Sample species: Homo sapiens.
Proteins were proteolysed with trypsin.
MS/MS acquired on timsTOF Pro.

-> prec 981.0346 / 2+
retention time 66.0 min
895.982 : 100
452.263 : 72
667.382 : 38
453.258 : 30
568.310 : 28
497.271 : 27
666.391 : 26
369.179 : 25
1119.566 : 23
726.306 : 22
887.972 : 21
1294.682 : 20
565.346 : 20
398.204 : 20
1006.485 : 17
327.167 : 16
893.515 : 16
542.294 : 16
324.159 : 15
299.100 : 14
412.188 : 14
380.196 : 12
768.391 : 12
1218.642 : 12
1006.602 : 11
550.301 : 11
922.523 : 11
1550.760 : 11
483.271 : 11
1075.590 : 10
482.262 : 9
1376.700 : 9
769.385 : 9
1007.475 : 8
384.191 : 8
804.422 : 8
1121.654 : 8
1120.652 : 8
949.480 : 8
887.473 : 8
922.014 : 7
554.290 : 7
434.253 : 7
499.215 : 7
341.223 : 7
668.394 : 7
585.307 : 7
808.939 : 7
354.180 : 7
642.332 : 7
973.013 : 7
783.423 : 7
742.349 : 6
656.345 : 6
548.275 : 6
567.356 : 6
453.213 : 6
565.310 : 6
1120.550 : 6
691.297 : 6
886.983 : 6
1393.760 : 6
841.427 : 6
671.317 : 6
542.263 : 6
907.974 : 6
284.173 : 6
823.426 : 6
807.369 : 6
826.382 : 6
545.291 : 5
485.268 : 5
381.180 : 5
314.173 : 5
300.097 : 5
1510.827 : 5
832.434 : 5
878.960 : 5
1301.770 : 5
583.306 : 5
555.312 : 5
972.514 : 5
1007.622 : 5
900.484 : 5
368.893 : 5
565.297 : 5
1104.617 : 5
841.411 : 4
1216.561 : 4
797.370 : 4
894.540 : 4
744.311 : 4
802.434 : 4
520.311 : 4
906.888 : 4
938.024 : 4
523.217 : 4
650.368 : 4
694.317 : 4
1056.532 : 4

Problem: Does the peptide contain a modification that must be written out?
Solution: Yes (propionamide on C8).

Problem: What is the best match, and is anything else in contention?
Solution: {"GLPQTAVC(+71.04)NLNITLPAHK": 0.99}

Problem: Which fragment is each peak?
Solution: y2 at 284.173, y4 at 452.263, y5 at 565.346, y6 at 666.391, y8 at 893.515, y9 at 1006.602, y10 at 1120.652, y11 at 1294.682, y12 at 1393.760, y14++ at 783.423, y16++ at 895.982, b5 at 497.271, b6 at 568.310, b7 at 667.382, b8 at 841.427, b17++ at 907.974, y4-H2O at 434.253, y16-H2O++ at 886.983, y16-NH3++ at 887.473, b6-H2O at 550.301, b8-H2O at 823.426, p-NH3++ at 972.514, int(PQT) at 327.167, int(PQTA) at 398.204, int(PQTAVC(+71.04)) at 671.317, p-NH3++ iso1 at 973.013, y10 iso1 at 1121.654

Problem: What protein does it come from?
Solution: Ankyrin-3 (ANK3, Q12955), residues 1423 to 1440.

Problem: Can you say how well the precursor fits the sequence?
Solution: The calculated m/z comes out at 981.0355, for an error of -0.9 ppm.